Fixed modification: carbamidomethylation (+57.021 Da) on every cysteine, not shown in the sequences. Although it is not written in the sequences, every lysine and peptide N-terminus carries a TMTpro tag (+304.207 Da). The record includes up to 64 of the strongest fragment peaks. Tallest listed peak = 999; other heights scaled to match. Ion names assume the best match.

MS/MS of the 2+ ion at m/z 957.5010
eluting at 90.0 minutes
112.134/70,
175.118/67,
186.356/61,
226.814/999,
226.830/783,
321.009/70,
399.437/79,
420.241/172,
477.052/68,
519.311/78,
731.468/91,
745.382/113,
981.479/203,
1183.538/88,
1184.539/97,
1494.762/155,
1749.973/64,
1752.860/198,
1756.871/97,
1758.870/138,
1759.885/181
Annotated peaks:
- y1, 175.12
- y9, 981.48
- y11, 1183.54
- y14, 1494.76
- b1, 420.24
- b2, 519.31
- b4, 731.47
- y11 M+1, 1184.54
Putative peptide: DVVISDALTFMAGDR
Conf.: high
Mods: only the fixed ones | Precursor mass error: -0.8 ppm | Cleavages seen: 5 of 14 | Measured neutral mass: 1912.987 Da | Order not shown by the fragments: V3-I4, S5-D6, A7-D14

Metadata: Digested with trypsin. Instrument: Orbitrap Fusion Lumos.